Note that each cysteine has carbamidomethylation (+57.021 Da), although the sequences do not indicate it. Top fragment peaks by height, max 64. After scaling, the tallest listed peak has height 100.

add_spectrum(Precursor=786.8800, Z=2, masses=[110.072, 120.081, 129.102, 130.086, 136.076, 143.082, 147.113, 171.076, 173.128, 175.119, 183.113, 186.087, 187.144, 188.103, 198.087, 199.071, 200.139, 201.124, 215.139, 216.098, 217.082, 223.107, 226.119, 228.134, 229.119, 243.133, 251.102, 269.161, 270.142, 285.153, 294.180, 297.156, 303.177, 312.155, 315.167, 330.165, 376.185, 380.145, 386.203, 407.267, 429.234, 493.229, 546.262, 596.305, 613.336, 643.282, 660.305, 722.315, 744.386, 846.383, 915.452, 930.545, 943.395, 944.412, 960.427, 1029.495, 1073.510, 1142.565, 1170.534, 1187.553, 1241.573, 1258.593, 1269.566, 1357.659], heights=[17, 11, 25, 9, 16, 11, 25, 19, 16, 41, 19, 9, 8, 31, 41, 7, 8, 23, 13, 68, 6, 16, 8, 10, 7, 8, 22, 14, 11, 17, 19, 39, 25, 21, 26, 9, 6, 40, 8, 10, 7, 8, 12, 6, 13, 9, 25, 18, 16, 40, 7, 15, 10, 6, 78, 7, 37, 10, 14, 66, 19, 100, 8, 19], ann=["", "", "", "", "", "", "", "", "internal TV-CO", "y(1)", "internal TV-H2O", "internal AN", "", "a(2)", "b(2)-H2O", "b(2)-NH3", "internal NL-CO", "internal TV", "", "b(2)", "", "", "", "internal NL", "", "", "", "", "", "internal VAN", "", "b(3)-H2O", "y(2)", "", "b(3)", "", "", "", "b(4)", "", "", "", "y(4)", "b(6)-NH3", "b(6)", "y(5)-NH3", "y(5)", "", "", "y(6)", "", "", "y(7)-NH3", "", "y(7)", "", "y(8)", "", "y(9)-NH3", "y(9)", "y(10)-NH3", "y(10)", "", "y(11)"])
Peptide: NTVANLNWNNEQR
Posterior probability: 0.99
Monoisotopic mass: 1571.7441 Da; Share of listed intensity explained: 65%; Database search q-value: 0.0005; Neutral mass: 1571.745 Da

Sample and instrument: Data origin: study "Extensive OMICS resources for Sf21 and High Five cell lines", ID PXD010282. The study covers Spodoptera frugiperda and Trichoplusia ni. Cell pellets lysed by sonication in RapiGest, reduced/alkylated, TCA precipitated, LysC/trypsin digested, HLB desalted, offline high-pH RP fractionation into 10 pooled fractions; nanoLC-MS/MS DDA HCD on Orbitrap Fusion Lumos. Recorded for this sample: strain: Sf21; material: cells; extract: tryptic peptides, high pH reversed-phase prefractionated; method: MaxQuant Andromeda peak list, HCD FTMS. The peptides result from digestion with trypsin. Note that fragments of known charge are reported as if singly charged.